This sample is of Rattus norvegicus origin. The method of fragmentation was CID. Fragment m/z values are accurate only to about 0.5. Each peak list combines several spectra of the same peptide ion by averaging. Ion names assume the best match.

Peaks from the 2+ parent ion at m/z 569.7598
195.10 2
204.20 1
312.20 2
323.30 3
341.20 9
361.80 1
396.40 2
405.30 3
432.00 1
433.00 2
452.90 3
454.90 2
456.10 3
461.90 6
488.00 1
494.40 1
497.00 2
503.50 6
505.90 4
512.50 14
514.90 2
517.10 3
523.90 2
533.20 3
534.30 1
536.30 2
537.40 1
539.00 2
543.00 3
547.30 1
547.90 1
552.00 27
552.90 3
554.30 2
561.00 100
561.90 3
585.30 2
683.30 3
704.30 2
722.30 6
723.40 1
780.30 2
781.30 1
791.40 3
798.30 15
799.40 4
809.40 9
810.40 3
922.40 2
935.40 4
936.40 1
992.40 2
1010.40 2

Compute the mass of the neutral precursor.
The neutral mass is 1137.505 Da, from (m/z − 1.00728) × 2.

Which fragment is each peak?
{"y3 +HGK": 341.20, "y4 +D": 456.10, "y5 +E": 585.30, "y6 +H": 722.30, "y7 +S": 809.40, "y7++": 405.30, "y8++ +L": 461.90, "y9++ +T": 512.50, "b5": 554.30, "b6 +E": 683.30, "b7 +D": 798.30, "b8 +H": 935.40, "y3-H2O": 323.30, "y7-H2O": 791.40, "precursor-H2O++": 561.00, "y6 M+1": 723.40, "b7 M+1": 799.40, "y7 M+1": 810.40, "b8 M+1": 936.40}

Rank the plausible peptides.
DTLSHEDHGK - 99%

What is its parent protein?
Serine protease inhibitor A3L (Serpina3l, P05544), residues 27 to 36.

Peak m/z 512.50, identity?
m/z 512.50, ion y9++, the last 9 residues (TLSHEDHGK), charge 2+.